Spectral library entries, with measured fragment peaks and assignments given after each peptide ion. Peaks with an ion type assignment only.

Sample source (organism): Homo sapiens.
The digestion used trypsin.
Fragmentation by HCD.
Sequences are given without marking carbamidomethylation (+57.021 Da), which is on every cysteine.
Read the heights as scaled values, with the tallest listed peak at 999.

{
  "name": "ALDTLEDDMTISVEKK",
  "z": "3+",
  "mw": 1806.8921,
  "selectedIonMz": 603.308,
  "peaks": [[129.103, 176, "y1-H2O"], [130.087, 43, "y1-NH3"], [147.114, 82, "y1"], [157.134, 999, "a2"], [183.114, 47, "internal-IS-H2O"], [185.130, 273, "b2"], [187.145, 184, "internal-TL-CO"], [189.088, 76, "internal-DT-CO"], [197.129, 36, "internal-TL-H2O"], [199.072, 94, "internal-DT-H2O"], [201.124, 42, "internal-IS"], [215.140, 139, "internal-TL"], [217.083, 150, "internal-DT"], [229.119, 88, "internal-LD"], [240.135, 133, "internal-EK-H2O"], [243.135, 93, "internal-LE"], [257.198, 42, "y2-H2O"], [258.146, 43, "internal-EK"], [275.209, 189, "y2"], [300.157, 79, "b3"], [312.157, 231, "internal-LDT-H2O"], [330.168, 57, "internal-LDT"], [342.094, 50, "internal-EDD-H2O"], [358.162, 44, "internal-LED"], [360.106, 48, "internal-EDD"], [386.242, 92, "y3-H2O"], [401.205, 39, "b4"], [404.253, 102, "y3"], [503.324, 75, "y4"], [590.356, 393, "y5"], [638.812, 71, "y11-H2O 2+"], [647.816, 59, "y11 2+"], [703.440, 162, "y6"], [754.883, 45, "y13 2+"], [804.491, 211, "y7"], [812.401, 105, "y14 2+"], [935.530, 113, "y8"], [1050.555, 119, "y9"], [1165.582, 224, "y10"], [1276.611, 55, "y11-H2O"], [1294.627, 187, "y11"]]
}
Chance of being right: 0.99